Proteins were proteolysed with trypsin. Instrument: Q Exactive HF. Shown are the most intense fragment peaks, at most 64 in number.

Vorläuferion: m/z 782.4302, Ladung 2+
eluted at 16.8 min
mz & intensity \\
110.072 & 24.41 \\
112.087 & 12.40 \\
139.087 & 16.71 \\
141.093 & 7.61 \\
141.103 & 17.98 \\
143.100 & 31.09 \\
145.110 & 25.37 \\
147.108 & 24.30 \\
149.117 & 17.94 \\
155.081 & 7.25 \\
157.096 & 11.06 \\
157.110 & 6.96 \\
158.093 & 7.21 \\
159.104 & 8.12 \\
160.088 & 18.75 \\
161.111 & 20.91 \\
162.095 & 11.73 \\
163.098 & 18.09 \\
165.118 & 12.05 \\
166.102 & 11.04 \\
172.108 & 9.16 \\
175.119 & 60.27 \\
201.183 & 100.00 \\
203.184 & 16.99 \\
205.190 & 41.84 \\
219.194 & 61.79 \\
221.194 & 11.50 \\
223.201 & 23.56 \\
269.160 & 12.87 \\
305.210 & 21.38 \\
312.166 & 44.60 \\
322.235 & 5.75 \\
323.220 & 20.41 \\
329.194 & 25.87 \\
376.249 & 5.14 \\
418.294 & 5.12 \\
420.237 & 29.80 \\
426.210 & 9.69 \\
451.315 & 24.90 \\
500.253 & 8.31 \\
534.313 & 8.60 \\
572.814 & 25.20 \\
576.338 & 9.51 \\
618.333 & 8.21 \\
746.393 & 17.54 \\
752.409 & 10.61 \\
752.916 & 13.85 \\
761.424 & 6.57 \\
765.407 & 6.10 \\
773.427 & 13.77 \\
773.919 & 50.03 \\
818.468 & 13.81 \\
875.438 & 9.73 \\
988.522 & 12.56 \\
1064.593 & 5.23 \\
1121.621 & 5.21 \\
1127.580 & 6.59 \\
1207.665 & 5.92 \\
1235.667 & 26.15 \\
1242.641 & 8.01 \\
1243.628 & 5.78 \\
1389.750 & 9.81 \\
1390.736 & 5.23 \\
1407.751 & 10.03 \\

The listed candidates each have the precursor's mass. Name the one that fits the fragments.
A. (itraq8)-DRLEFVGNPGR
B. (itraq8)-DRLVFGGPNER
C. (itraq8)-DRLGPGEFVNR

Choice A, (itraq8)-DRLEFVGNPGR.

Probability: 0.99
Explained peaks: y1 (175.119); parent-17(2+) (773.919); y3-17 (312.166); b1 (420.237); b8 (1235.667); y3 (329.194); y10(2+) (572.814); tag ion (305.210); y7 (746.393); b4 (818.468); parent-18(2+) (773.427); y9 (988.522); immonium R-17 (112.087); b10 (1389.750); y8 (875.438); y4-17 (426.210); b2 (576.338); y5 (500.253); b8(2+) (618.333); y1-17 (158.093); y1-18 (157.110); y10-17 (1127.580); a8 (1207.665); b6 (1064.593); b7 (1121.621)